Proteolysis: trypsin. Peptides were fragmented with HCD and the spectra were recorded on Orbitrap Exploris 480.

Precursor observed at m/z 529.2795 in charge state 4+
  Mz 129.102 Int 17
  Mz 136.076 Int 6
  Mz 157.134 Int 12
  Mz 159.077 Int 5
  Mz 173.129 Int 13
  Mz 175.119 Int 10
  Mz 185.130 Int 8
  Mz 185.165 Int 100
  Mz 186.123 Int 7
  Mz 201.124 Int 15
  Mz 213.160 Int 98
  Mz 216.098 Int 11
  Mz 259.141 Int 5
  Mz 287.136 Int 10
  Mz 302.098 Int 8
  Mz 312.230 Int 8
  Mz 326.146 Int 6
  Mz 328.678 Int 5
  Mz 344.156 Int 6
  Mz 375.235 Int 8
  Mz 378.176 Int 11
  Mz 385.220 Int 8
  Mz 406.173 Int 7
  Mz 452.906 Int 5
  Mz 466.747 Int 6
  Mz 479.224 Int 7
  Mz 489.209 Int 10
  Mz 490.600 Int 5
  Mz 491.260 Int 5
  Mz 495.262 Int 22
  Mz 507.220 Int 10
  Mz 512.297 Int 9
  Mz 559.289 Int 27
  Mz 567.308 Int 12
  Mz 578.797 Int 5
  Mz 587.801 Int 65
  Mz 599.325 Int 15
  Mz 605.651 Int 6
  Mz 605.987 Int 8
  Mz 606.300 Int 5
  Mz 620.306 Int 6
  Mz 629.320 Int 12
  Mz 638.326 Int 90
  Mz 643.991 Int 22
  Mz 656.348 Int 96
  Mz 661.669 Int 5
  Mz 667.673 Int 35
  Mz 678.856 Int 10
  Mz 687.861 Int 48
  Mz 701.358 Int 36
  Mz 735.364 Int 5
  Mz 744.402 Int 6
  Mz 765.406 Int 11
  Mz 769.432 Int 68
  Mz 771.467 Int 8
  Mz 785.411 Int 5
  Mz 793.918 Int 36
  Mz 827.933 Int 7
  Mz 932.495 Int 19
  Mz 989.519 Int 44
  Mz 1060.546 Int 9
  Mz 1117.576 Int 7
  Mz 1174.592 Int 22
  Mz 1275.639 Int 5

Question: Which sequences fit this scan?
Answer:
- IADDLGKGNITQEELDRAR, 0.99

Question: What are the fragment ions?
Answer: 157.134 [a2]; 175.119 [y1]; 185.130 [b2]; 559.289 [y9++]; 567.308 [y15+++]; 605.651 [y16+++]; 605.987 [y16+++ iso1]; 643.991 [y17+++]; 667.673 [y18+++]; 701.358 [y12++]; 765.406 [y13++]; 785.411 [y14-NH3++]; 793.918 [y14++]

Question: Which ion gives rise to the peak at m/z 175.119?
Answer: The peak at m/z 175.119 is assigned to y1, which represents the last residue (R), charge 1+.

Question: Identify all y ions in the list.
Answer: y1, y9, y12, y13, y14, y15, y16, y17 and y18.

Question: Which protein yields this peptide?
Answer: Peptidase M16 domain protein (Amuc_0576, B2UPD6), residues 822 to 840.